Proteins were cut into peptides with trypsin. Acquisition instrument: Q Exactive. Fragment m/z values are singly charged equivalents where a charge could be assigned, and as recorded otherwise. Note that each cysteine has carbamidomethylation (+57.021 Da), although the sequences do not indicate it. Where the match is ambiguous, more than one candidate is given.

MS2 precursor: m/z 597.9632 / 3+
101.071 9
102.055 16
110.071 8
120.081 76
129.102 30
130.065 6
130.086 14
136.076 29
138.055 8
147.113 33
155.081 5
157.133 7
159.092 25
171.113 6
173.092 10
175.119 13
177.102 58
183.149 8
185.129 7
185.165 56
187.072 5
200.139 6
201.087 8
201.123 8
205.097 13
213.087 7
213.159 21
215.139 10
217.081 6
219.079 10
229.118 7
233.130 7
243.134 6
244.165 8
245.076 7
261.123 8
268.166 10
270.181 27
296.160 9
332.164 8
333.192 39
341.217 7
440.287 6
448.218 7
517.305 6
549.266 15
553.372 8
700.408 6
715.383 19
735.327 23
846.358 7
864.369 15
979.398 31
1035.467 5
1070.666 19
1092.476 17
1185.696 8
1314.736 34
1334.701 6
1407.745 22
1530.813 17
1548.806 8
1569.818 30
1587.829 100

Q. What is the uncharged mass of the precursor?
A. First m/z − 1.00728, then × 3: 1790.868 Da.

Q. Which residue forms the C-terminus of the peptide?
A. Lysine, K.

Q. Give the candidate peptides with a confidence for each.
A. VLGVLAM[Oxidation]IDEGETDWK
Conf.: very strong
Alternatives: none found

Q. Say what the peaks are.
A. 102.055: imm. E, 129.102: y1-H2O, 130.086: y1-NH3, 147.113: y1, 159.092: imm. W, 185.165: a2, 213.159: b2, 270.181: b3, 332.164: int. LAM[Oxidation], 333.192: y2, 341.217: int. GVLA, 448.218: y3, 549.266: y4, 553.372: b6, 700.408: b7, 735.327: y6, 846.358: y7-H2O, 864.369: y7, 979.398: y8, 1092.476: y9

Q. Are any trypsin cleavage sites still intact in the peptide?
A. Zero.

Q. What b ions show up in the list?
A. b2, b3, b6 and b7.

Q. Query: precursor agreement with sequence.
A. The expected m/z is 597.9660, making the error -4.6 ppm.